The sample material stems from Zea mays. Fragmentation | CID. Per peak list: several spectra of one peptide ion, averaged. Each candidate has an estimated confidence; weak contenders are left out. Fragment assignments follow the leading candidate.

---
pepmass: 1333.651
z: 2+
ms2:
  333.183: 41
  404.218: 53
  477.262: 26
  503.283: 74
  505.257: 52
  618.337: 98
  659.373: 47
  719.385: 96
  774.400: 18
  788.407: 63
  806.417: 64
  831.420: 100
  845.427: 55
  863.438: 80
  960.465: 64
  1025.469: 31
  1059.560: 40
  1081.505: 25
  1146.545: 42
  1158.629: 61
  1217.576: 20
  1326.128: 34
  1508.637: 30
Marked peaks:
y3+ +SAR: 333.183
y4+ +A: 404.218
y5+ +V: 503.283
y7+ +GV: 659.373
y8+ +D: 774.400
y9+ +G: 831.420
y10+ +E: 960.465
y11+ +W: 1146.545
y12+ +A: 1217.576
y14+ +C(cam)M: 1508.637
y21++: 1081.505
b4+: 505.257
b5+ +I: 618.337
b6+ +T: 719.385
b7+ +S: 806.417
b8+ +G: 863.438
b10+ +PV: 1059.560
b11+ +V: 1158.629
b7-H2O+: 788.407
b8-H2O+: 845.427
a4+: 477.262
Interpretation: LIDYITSGPVVC(cam)MAWEGDGVVASAR 99%
Formula: C117H184N30O37S2 | Calculated mass: 2665.2880 Da | Share of listed intensity explained: 95% | Order not fixed by the main ion series: L1-Y4, P9-V10, C12-M13, G19-V20, S23-R25